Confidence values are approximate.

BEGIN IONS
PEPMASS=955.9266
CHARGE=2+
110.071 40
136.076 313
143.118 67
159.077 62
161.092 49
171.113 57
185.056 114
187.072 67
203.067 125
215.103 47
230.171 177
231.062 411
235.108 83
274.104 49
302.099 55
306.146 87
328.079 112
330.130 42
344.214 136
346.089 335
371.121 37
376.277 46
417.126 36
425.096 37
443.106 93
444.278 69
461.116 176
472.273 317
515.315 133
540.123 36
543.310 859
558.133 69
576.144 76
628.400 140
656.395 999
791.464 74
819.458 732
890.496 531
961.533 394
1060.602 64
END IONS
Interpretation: [+229.1629]-NQAIYAAVDDDDDDAA
Conf.: 99%
Monoisotopic mass: 1909.8380 Da
Mass error: +0.3 ppm
Backbone bonds with an ion: 9 of 15
Protein match: Lariat debranching enzyme (DBR1, Q9UK59)
Protein's organism: Homo sapiens
Annotation: immonium Y (136.076), int AV-CO (143.118), int DA-CO (159.077), y2+ (161.092), int AV (171.113), int DA (187.072), int DD-CO (203.067), int VD (215.103), tag ion (230.171), int DD (231.062), int YA (235.108), int DDA (302.099), int YAA (306.146), int VDD (330.130), b1+ (344.214), int DDD (346.089), int DDDA (417.126), a2+ (444.278), int DDDD (461.116), b2+ (472.273), a3+ (515.315), b3+ (543.310), a4+ (628.400), b4+ (656.395), a5+ (791.464), b5+ (819.458), b6+ (890.496), b7+ (961.533), b8+ (1060.602)

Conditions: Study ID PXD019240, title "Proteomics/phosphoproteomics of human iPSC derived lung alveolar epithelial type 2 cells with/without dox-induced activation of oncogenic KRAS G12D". The origin of the sample is Homo sapiens. The peptides come from proteins digested with trypsin. MS instrument: Q Exactive HF-X. Charge deconvolution was applied to those fragments whose charge was readable.